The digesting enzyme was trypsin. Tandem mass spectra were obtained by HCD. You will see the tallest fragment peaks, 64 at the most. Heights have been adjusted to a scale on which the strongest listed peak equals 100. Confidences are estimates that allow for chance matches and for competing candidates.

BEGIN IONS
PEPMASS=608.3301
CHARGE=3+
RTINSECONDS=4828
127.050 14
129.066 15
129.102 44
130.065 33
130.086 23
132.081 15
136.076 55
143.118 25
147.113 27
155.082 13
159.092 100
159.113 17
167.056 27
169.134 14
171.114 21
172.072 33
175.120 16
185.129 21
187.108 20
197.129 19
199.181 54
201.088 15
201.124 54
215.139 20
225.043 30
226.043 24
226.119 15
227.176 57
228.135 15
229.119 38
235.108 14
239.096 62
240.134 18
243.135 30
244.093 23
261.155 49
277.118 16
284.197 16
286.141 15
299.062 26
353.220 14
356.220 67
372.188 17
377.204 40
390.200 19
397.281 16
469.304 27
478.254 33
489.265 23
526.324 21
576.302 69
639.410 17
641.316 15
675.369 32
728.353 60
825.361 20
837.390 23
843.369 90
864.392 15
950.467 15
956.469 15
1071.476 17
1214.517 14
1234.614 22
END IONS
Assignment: LLELLGIDIDSYTTEK [about even]; else LLEILGIDIDSYTTEK [about even]
Measured neutral mass: 1821.968 Da
Ions assigned for the leading candidate: 129.102: y1-H2O+, 130.086: y1-NH3+, 136.076: immonium Y, 147.113: y1+, 199.181: a2+, 227.176: b2+, 284.197: int LLG, 286.141: int GID, 356.220: b3+, 377.204: y3+, 397.281: int LLGI, 469.304: b4+, 478.254: y4+, 639.410: b6+, 641.316: y5+, 728.353: y6+, 825.361: y7-H2O+, 843.369: y7+, 956.469: y8+, 1071.476: y9+